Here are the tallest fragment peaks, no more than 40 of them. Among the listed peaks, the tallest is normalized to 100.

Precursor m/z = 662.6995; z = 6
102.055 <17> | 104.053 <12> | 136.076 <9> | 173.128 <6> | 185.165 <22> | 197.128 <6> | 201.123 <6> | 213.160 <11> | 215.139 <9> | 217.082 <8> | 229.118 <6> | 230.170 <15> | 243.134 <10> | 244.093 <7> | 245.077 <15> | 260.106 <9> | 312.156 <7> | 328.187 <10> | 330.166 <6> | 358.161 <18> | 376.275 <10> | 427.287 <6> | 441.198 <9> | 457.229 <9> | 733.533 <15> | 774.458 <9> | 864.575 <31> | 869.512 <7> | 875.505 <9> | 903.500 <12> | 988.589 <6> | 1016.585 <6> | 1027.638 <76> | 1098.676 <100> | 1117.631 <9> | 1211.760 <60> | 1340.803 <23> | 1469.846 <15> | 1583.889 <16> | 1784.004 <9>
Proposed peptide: VLDELTLSK(tmt)TDLEMQIESLNEELAYMK(tmt)K(tmt)
Estimated confidence: 90%
Monoisotopic mass: 3970.1503 Da
Matched intensity: 89%
Cleavages seen: 13 of 27
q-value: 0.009
Species: Homo sapiens
Ion assignments:
- 376.275: y1
- 733.533: y2
- 864.575: y3
- 1027.638: y4
- 1098.676: y5
- 1211.760: y6
- 1340.803: y7
- 1469.846: y8
- 1583.889: y9
- 1784.004: y11
- 213.160: b2
- 328.187: b3
- 457.229: b4
- 185.165: a2
- 173.128: int LS-CO
- 197.128: int LT-H2O
- 201.123: int LS
- 215.139: int LT
- 217.082: int TD
- 229.118: int LD
- 243.134: int EL
- 244.093: int NE
- 245.077: int DE
- 260.106: int MQ
- 312.156: int TDL-H2O
- 330.166: int TDL
- 358.161: int LDE
- 102.055: imm. E
- 104.053: imm. M
- 136.076: imm. Y
- 230.170: whole tag

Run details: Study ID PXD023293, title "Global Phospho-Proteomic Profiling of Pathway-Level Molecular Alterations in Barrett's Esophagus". Sample organism: Homo sapiens. Cleaved with trypsin. Tandem mass spectra were obtained on Q Exactive HF-X. Where isotope peaks gave a fragment's charge, it was converted to its singly charged m/z.